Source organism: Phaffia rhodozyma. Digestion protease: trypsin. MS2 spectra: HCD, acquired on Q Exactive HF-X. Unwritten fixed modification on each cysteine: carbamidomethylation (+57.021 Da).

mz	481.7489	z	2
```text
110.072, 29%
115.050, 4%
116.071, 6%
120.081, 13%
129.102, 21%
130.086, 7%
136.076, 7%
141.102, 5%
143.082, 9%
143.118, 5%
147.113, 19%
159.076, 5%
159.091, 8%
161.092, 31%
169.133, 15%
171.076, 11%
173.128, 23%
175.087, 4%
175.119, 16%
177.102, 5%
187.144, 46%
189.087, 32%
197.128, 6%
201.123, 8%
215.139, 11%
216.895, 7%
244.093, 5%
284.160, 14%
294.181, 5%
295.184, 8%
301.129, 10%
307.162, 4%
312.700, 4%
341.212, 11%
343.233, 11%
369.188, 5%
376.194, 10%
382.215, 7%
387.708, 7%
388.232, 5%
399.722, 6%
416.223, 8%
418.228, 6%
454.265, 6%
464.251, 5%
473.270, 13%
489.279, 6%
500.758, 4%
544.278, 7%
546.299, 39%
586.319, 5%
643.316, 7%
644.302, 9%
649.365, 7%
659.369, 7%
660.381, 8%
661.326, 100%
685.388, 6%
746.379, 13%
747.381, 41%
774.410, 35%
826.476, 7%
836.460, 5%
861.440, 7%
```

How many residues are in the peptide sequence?
It has 9 residues.

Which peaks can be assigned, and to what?
| m/z | ion |
|---|---|
| 175.119 | y1 |
| 376.194 | y3 |
| 489.279 | y4 |
| 546.299 | y5 |
| 661.326 | y6 |
| 774.410 | y7 |
| 387.708 | y7++ |
| 861.440 | y8 |
| 189.087 | b2 |
| 643.316 | y6-H2O |
| 644.302 | y6-NH3 |
| 171.076 | b2-H2O |
| 284.160 | b3-H2O |
| 161.092 | a2 |

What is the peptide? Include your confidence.
  TSLN(deam)GINSR (prob. 0.99)

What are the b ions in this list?
b2.

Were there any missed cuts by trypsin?
None present.

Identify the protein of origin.
Golgi SNAP receptor complex member 1 (A0A0F7SNR6), residues 185 to 193.

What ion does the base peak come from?
The identity of the m/z 661.326 peak is y6: the last 6 residues (NGINSR), charge 1+.